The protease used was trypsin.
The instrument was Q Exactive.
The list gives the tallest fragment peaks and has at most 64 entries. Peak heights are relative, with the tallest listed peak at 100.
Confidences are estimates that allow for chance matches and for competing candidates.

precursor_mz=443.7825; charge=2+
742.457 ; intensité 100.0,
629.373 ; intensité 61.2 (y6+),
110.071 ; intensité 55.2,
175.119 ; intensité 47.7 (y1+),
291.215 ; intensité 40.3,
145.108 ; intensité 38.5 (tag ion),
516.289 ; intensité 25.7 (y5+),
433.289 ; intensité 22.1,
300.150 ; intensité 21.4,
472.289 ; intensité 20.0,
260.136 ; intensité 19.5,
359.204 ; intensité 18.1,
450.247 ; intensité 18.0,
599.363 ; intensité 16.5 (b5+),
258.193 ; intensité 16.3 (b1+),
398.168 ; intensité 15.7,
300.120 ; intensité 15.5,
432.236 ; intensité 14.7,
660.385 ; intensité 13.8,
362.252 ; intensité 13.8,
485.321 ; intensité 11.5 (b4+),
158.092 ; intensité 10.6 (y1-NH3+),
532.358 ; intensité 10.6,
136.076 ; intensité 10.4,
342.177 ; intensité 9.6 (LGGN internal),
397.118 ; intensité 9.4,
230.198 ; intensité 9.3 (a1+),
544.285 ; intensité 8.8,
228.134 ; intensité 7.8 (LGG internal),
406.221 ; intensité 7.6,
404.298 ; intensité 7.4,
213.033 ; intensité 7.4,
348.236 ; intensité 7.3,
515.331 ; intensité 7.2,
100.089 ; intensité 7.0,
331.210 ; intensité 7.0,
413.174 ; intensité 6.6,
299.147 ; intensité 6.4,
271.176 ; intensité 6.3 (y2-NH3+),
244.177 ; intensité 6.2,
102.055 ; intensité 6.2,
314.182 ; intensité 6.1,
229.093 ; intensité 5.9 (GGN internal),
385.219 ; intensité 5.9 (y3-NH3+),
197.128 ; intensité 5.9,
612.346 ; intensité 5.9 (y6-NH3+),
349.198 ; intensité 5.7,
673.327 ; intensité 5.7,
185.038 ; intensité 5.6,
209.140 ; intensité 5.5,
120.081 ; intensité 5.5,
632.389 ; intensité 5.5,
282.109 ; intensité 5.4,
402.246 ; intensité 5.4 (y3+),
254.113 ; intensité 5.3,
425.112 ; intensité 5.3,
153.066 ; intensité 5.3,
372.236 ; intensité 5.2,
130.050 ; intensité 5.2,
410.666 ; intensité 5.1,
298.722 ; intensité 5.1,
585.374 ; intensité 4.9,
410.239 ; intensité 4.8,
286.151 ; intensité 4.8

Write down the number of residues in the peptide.
Its length is 7 residues.

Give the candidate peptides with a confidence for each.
{"[iTRAQ4plex]-LLGGNIR": 0.95}

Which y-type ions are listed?
y1, y3, y5 and y6.